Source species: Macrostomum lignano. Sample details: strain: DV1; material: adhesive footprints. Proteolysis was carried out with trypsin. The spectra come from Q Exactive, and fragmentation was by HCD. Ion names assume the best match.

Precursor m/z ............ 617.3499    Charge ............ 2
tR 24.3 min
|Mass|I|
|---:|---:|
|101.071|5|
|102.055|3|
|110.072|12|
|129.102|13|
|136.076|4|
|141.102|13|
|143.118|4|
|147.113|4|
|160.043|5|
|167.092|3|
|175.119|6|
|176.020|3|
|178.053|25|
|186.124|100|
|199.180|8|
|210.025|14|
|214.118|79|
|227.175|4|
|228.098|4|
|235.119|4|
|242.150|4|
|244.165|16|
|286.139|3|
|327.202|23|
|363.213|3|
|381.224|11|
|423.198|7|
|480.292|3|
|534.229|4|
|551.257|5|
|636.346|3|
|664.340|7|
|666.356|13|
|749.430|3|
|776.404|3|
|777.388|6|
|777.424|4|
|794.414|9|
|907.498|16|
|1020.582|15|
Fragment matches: y1 = 147.113, y2 = 244.165, y3 = 381.224, y4 = 480.292, y6 = 666.356, y7 = 794.414, y8 = 907.498, y9 = 1020.582, b2 = 214.118, b3 = 327.202, y1-18 = 129.102, y3-18 = 363.213, y7-18 = 776.404, y7-17 = 777.388, a2 = 186.124, int II-28 = 199.180, int II = 227.175, int HP = 235.119, int IQ = 242.150, int GEV = 286.139, int GEVH = 423.198, immonium Q = 101.071, immonium E = 102.055, immonium H = 110.072
Peptide call: [+57.0215]-GVIIQGEVHPK (0.70)
Precursor neutral mass: 1232.685 Da